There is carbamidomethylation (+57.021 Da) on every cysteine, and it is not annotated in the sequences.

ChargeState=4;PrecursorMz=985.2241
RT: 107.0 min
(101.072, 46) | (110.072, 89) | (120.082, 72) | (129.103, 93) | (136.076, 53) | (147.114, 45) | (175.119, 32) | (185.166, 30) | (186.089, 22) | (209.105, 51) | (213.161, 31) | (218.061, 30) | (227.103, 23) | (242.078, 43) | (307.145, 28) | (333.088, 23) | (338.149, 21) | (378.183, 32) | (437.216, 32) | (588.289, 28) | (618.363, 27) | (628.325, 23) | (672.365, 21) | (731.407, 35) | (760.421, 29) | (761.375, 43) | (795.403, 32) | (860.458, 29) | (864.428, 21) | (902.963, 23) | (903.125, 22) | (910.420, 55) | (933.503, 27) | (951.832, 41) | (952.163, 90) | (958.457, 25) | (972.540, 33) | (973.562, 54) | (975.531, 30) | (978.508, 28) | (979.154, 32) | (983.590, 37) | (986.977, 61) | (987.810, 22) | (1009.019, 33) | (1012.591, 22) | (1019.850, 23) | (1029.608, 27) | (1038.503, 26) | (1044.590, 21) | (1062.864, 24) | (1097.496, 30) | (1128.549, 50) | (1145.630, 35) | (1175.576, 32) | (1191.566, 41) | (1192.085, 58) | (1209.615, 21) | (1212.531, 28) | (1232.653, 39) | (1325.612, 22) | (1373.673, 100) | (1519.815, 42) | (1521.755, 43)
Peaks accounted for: 147.11 -> y1+ +K; 307.15 -> y2+ +C; 378.18 -> y3+ +A; 628.33 -> y5+ +HI; 1097.50 -> y9+; 1212.53 -> y10+ +D; 1325.61 -> y11+ +L; 1521.76 -> y13+ +PV; 761.38 -> y13++; 1373.67 -> y25++; 1019.85 -> y28+++ +VIV; 218.06 -> b2+ +GC; 333.09 -> b3+ +D; 1191.57 -> b11+; 129.10 -> y1-H2O+; 101.07 -> immonium Q; 110.07 -> immonium H; 120.08 -> immonium F; 136.08 -> immonium Y
Best hit: GCDSFNAQVIVLNHPGQISAGYSPVLDCHTAHIACK selected as M+1 0.50 / GCDSFN[Deamidated]AQVIVLNHPGQISAGYSPVLDCHTAHIACK 0.25 / GCDSFNAQ[Deamidated]VIVLNHPGQISAGYSPVLDCHTAHIACK 0.05
Observed mass: 3936.867 Da (M+1 peak)

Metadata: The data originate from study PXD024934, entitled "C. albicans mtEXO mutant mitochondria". Organism: Candida albicans. The study examines how loss of the main mitochondrial RNA-degrading complex (mtEXO) changes the mitochondrial proteome of Candida albicans. Proteins from mitochondria isolated from mutant and control strains were compared by LC-MS/MS. Conditions of this sample: material: isolated mitochondria; extract: FASP trypsin digest. Cleaved with trypsin. The fragmentation method was HCD, and the measurements were made on LTQ Orbitrap Elite.